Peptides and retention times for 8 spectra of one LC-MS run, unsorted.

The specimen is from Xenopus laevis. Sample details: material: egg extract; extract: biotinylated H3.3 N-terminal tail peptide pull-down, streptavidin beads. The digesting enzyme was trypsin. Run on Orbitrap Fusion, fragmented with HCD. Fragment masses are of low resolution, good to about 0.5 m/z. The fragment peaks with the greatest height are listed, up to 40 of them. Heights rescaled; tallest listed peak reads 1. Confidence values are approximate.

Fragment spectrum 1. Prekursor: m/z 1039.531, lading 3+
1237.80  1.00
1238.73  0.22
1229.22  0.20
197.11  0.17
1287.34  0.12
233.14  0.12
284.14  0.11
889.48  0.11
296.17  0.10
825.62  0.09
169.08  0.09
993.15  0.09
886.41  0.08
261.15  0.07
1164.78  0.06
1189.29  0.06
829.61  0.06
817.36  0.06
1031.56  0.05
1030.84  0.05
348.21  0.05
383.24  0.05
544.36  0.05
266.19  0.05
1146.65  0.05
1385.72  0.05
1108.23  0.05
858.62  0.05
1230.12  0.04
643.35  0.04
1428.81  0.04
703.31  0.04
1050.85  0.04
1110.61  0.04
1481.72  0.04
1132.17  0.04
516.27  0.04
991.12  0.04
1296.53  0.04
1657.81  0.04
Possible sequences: {"FLSPVVPNYDNVNPNYHKEPYLQQLK": "99%"}
Peak labels:
1237.80  1.00 (y20^2)
1238.73  0.22 (unassigned)
1229.22  0.20 (unassigned)
197.11  0.17 (unassigned)
1287.34  0.12 (y21^2)
233.14  0.12 (a2)
284.14  0.11 (unassigned)
889.48  0.11 (y7)
296.17  0.10 (unassigned)
825.62  0.09 (y20^3)
169.08  0.09 (unassigned)
993.15  0.09 (y16^2)
886.41  0.08 (y14^2)
261.15  0.07 (b2)
1164.78  0.06 (unassigned)
1189.29  0.06 (y19^2)
829.61  0.06 (y13^2)
817.36  0.06 (unassigned)
1031.56  0.05 (unassigned)
1030.84  0.05 (unassigned)
348.21  0.05 (b3)
383.24  0.05 (unassigned)
544.36  0.05 (b5)
266.19  0.05 (unassigned)
1146.65  0.05 (y9)
1385.72  0.05 (unassigned)
1108.23  0.05 (unassigned)
858.62  0.05 (y21^3)
1230.12  0.04 (unassigned)
643.35  0.04 (b6)
1428.81  0.04 (unassigned)
703.31  0.04 (unassigned)
1050.85  0.04 (y17^2)
1110.61  0.04 (unassigned)
1481.72  0.04 (unassigned)
1132.17  0.04 (y18^2)
516.27  0.04 (y4)
991.12  0.04 (unassigned)
1296.53  0.04 (unassigned)
1657.81  0.04 (y13)
Retention time: 62.4 min

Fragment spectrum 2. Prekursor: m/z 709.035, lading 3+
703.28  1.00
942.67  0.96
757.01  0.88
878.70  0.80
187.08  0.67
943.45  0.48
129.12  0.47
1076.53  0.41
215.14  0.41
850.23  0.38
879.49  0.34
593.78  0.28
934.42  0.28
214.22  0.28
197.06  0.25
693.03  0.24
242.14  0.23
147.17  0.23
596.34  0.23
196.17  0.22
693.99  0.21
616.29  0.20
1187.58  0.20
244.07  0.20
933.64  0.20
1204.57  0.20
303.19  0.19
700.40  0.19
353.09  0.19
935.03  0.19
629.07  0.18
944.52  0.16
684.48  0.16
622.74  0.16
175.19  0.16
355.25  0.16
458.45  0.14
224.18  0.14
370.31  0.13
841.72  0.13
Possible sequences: {"QLQGWQQNLIGSRPSEQR": "99%"}
Peak labels:
703.28  1.00 (parent-H2O^3)
942.67  0.96 (y16^2)
757.01  0.88 (y13^2)
878.70  0.80 (y15^2)
187.08  0.67 (unassigned)
943.45  0.48 (unassigned)
129.12  0.47 (unassigned)
1076.53  0.41 (unassigned)
215.14  0.41 (unassigned)
850.23  0.38 (y14^2)
879.49  0.34 (unassigned)
593.78  0.28 (unassigned)
934.42  0.28 (unassigned)
214.22  0.28 (a2 or b4^2)
197.06  0.25 (unassigned)
693.03  0.24 (y12^2)
242.14  0.23 (b2)
147.17  0.23 (unassigned)
596.34  0.23 (b5-NH3 or b10-H2O^2)
196.17  0.22 (unassigned)
693.99  0.21 (unassigned)
616.29  0.20 (y5)
1187.58  0.20 (unassigned)
244.07  0.20 (unassigned)
933.64  0.20 (y16-H2O^2)
1204.57  0.20 (unassigned)
303.19  0.19 (y2)
700.40  0.19 (unassigned)
353.09  0.19 (b3-NH3)
935.03  0.19 (unassigned)
629.07  0.18 (y11^2)
944.52  0.16 (unassigned)
684.48  0.16 (unassigned)
622.74  0.16 (unassigned)
175.19  0.16 (y1)
355.25  0.16 (unassigned)
458.45  0.14 (unassigned)
224.18  0.14 (b2-H2O)
370.31  0.13 (b3)
841.72  0.13 (unassigned)
Retention time: 39.8 min

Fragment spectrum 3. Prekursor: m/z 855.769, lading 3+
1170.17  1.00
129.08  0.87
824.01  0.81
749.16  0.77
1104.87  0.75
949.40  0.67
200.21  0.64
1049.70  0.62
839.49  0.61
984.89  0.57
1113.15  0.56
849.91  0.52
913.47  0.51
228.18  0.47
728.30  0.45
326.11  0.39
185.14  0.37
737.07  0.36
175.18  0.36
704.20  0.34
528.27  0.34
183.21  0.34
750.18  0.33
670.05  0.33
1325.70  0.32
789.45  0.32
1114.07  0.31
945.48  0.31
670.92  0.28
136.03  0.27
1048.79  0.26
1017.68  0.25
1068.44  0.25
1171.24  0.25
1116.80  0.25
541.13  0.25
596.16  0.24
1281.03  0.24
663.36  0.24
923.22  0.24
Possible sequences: {"NILQEAAKQDDHEQLKGELTER": "99%"}
Peak labels:
1170.17  1.00 (unassigned)
129.08  0.87 (unassigned)
824.01  0.81 (unassigned)
749.16  0.77 (unassigned)
1104.87  0.75 (unassigned)
949.40  0.67 (y16^2)
200.21  0.64 (a2)
1049.70  0.62 (unassigned)
839.49  0.61 (unassigned)
984.89  0.57 (y17^2)
1113.15  0.56 (y19^2)
849.91  0.52 (unassigned)
913.47  0.51 (y15^2)
228.18  0.47 (b2)
728.30  0.45 (y12^2)
326.11  0.39 (unassigned)
185.14  0.37 (unassigned)
737.07  0.36 (unassigned)
175.18  0.36 (y1)
704.20  0.34 (y6)
528.27  0.34 (unassigned)
183.21  0.34 (unassigned)
750.18  0.33 (unassigned)
670.05  0.33 (unassigned)
1325.70  0.32 (unassigned)
789.45  0.32 (unassigned)
1114.07  0.31 (unassigned)
945.48  0.31 (y8)
670.92  0.28 (unassigned)
136.03  0.27 (unassigned)
1048.79  0.26 (y18^2)
1017.68  0.25 (unassigned)
1068.44  0.25 (unassigned)
1171.24  0.25 (unassigned)
1116.80  0.25 (unassigned)
541.13  0.25 (b14^3)
596.16  0.24 (unassigned)
1281.03  0.24 (unassigned)
663.36  0.24 (unassigned)
923.22  0.24 (unassigned)
Retention time: 32.8 min

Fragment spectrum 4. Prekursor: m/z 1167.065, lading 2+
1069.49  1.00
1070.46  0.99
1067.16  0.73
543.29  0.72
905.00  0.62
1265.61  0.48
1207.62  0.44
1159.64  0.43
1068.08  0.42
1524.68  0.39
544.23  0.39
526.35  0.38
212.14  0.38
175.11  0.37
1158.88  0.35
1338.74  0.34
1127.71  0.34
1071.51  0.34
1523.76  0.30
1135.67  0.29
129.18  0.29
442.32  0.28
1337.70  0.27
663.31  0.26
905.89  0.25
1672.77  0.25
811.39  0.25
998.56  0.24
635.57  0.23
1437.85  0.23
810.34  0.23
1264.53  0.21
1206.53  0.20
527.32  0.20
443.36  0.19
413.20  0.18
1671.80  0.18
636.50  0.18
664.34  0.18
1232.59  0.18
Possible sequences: {"SNPNIHFSVMHPGWADTPAVR": "99%"}
Peak labels:
1069.49  1.00 (y10)
1070.46  0.99 (unassigned)
1067.16  0.73 (unassigned)
543.29  0.72 (y5)
905.00  0.62 (unassigned)
1265.61  0.48 (unassigned)
1207.62  0.44 (unassigned)
1159.64  0.43 (unassigned)
1068.08  0.42 (unassigned)
1524.68  0.39 (unassigned)
544.23  0.39 (unassigned)
526.35  0.38 (b5)
212.14  0.38 (unassigned)
175.11  0.37 (y1)
1158.88  0.35 (parent-NH3^2)
1338.74  0.34 (unassigned)
1127.71  0.34 (b10)
1071.51  0.34 (unassigned)
1523.76  0.30 (y14)
1135.67  0.29 (unassigned)
129.18  0.29 (unassigned)
442.32  0.28 (y4)
1337.70  0.27 (y12)
663.31  0.26 (b6)
905.89  0.25 (unassigned)
1672.77  0.25 (unassigned)
811.39  0.25 (unassigned)
998.56  0.24 (unassigned)
635.57  0.23 (unassigned)
1437.85  0.23 (unassigned)
810.34  0.23 (b7)
1264.53  0.21 (b11)
1206.53  0.20 (y11)
527.32  0.20 (unassigned)
443.36  0.19 (unassigned)
413.20  0.18 (b4)
1671.80  0.18 (unassigned)
636.50  0.18 (unassigned)
664.34  0.18 (unassigned)
1232.59  0.18 (unassigned)
Retention time: 51.3 min

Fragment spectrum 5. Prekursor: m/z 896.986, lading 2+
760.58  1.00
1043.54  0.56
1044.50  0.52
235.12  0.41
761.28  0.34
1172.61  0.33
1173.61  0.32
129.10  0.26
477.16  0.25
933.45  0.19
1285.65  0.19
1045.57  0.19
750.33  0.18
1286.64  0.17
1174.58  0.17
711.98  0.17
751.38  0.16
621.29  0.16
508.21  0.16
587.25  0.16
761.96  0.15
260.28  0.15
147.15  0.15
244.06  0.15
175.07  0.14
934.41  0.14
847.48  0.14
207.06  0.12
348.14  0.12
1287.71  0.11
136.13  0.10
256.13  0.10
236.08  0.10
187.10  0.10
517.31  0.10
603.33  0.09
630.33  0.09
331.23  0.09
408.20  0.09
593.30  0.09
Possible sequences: {"SSVPHLEPLAAACSVALK": "99%"}
Peak labels:
760.58  1.00 (y15^2)
1043.54  0.56 (y11)
1044.50  0.52 (unassigned)
235.12  0.41 (unassigned)
761.28  0.34 (unassigned)
1172.61  0.33 (y12)
1173.61  0.32 (unassigned)
129.10  0.26 (y1-H2O)
477.16  0.25 (unassigned)
933.45  0.19 (unassigned)
1285.65  0.19 (y13)
1045.57  0.19 (unassigned)
750.33  0.18 (b7)
1286.64  0.17 (y13 13C)
1174.58  0.17 (unassigned)
711.98  0.17 (y14^2)
751.38  0.16 (unassigned)
621.29  0.16 (b6)
508.21  0.16 (b5)
587.25  0.16 (b12^2 or y12^2)
761.96  0.15 (unassigned)
260.28  0.15 (y2)
147.15  0.15 (y1)
244.06  0.15 (unassigned)
175.07  0.14 (b2)
934.41  0.14 (unassigned)
847.48  0.14 (b8)
207.06  0.12 (unassigned)
348.14  0.12 (unassigned)
1287.71  0.11 (unassigned)
136.13  0.10 (unassigned)
256.13  0.10 (b3-H2O)
236.08  0.10 (unassigned)
187.10  0.10 (unassigned)
517.31  0.10 (y5)
603.33  0.09 (b6-H2O)
630.33  0.09 (unassigned)
331.23  0.09 (y3)
408.20  0.09 (y9-H2O^2)
593.30  0.09 (a6)
Retention time: 68.9 min

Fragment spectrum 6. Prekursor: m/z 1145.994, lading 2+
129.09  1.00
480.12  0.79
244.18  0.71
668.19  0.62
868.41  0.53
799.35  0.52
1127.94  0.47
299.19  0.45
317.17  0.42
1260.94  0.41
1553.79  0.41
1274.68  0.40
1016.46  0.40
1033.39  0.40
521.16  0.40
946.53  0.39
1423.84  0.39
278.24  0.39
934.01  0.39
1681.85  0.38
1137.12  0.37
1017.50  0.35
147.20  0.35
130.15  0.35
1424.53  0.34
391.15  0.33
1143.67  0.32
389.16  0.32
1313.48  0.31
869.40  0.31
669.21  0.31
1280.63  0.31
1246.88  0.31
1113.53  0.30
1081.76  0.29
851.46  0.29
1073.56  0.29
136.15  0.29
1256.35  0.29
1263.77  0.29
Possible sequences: {"STQYMKEYQDAFMFNEMK": "99%"}
Peak labels:
129.09  1.00 (y1-H2O)
480.12  0.79 (b4)
244.18  0.71 (unassigned)
668.19  0.62 (y5)
868.41  0.53 (b7)
799.35  0.52 (y6)
1127.94  0.47 (unassigned)
299.19  0.45 (b3-H2O)
317.17  0.42 (b3)
1260.94  0.41 (unassigned)
1553.79  0.41 (unassigned)
1274.68  0.40 (b10)
1016.46  0.40 (unassigned)
1033.39  0.40 (unassigned)
521.16  0.40 (y4)
946.53  0.39 (y7)
1423.84  0.39 (y11)
278.24  0.39 (y2)
934.01  0.39 (unassigned)
1681.85  0.38 (unassigned)
1137.12  0.37 (parent-H2O^2)
1017.50  0.35 (unassigned)
147.20  0.35 (y1)
130.15  0.35 (unassigned)
1424.53  0.34 (unassigned)
391.15  0.33 (unassigned)
1143.67  0.32 (unassigned)
389.16  0.32 (unassigned)
1313.48  0.31 (unassigned)
869.40  0.31 (b7 13C)
669.21  0.31 (y5 13C)
1280.63  0.31 (unassigned)
1246.88  0.31 (unassigned)
1113.53  0.30 (unassigned)
1081.76  0.29 (unassigned)
851.46  0.29 (b7-NH3)
1073.56  0.29 (unassigned)
136.15  0.29 (imm(Y))
1256.35  0.29 (b10-H2O)
1263.77  0.29 (unassigned)
Retention time: 64.3 min

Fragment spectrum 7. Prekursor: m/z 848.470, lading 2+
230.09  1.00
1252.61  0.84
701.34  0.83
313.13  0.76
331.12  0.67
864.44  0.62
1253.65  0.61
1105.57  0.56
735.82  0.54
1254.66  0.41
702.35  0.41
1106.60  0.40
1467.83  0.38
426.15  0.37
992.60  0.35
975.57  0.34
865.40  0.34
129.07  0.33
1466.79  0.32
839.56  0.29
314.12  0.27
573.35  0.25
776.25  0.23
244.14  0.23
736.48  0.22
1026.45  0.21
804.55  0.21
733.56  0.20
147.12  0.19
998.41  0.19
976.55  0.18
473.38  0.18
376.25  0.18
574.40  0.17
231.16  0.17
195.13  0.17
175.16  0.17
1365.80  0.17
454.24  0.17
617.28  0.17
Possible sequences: {"TQTIFLQYPLDKTK": "99%"}
Peak labels:
230.09  1.00 (b2)
1252.61  0.84 (y10)
701.34  0.83 (y6)
313.13  0.76 (b3-H2O)
331.12  0.67 (b3)
864.44  0.62 (y7)
1253.65  0.61 (y10 13C)
1105.57  0.56 (y9)
735.82  0.54 (unassigned)
1254.66  0.41 (unassigned)
702.35  0.41 (y6 13C)
1106.60  0.40 (y9 13C)
1467.83  0.38 (unassigned)
426.15  0.37 (b4-H2O)
992.60  0.35 (y8)
975.57  0.34 (unassigned)
865.40  0.34 (y7 13C)
129.07  0.33 (y1-H2O)
1466.79  0.32 (y12)
839.56  0.29 (parent-H2O^2)
314.12  0.27 (unassigned)
573.35  0.25 (b5-H2O)
776.25  0.23 (unassigned)
244.14  0.23 (unassigned)
736.48  0.22 (unassigned)
1026.45  0.21 (unassigned)
804.55  0.21 (unassigned)
733.56  0.20 (unassigned)
147.12  0.19 (y1)
998.41  0.19 (unassigned)
976.55  0.18 (unassigned)
473.38  0.18 (unassigned)
376.25  0.18 (y3)
574.40  0.17 (unassigned)
231.16  0.17 (unassigned)
195.13  0.17 (unassigned)
175.16  0.17 (unassigned)
1365.80  0.17 (y11)
454.24  0.17 (unassigned)
617.28  0.17 (unassigned)
Retention time: 53.5 min

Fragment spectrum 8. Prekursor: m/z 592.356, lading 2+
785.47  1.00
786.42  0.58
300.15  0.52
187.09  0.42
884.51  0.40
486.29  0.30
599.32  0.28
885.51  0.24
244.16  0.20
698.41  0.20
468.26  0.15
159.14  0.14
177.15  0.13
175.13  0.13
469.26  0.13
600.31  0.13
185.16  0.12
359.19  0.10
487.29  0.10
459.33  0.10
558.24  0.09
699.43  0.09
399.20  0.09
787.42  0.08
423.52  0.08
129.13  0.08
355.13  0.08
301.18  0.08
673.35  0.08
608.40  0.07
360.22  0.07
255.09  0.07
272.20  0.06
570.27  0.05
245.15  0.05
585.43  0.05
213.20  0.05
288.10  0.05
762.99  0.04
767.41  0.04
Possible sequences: {"DALVSVLPTIR": "99%"}
Peak labels:
785.47  1.00 (y7)
786.42  0.58 (y7 13C)
300.15  0.52 (b3)
187.09  0.42 (b2)
884.51  0.40 (y8)
486.29  0.30 (y4 or b5)
599.32  0.28 (y5)
885.51  0.24 (y8 13C)
244.16  0.20 (unassigned)
698.41  0.20 (y6 or b7)
468.26  0.15 (b5-H2O or y4-H2O)
159.14  0.14 (a2)
177.15  0.13 (unassigned)
175.13  0.13 (y1)
469.26  0.13 (unassigned)
600.31  0.13 (y5 13C)
185.16  0.12 (unassigned)
359.19  0.10 (unassigned)
487.29  0.10 (unassigned)
459.33  0.10 (unassigned)
558.24  0.09 (unassigned)
699.43  0.09 (unassigned)
399.20  0.09 (b4)
787.42  0.08 (unassigned)
423.52  0.08 (unassigned)
129.13  0.08 (unassigned)
355.13  0.08 (unassigned)
301.18  0.08 (unassigned)
673.35  0.08 (unassigned)
608.40  0.07 (unassigned)
360.22  0.07 (unassigned)
255.09  0.07 (unassigned)
272.20  0.06 (a3)
570.27  0.05 (unassigned)
245.15  0.05 (unassigned)
585.43  0.05 (b6)
213.20  0.05 (unassigned)
288.10  0.05 (y2)
762.99  0.04 (unassigned)
767.41  0.04 (unassigned)
Retention time: 80.1 min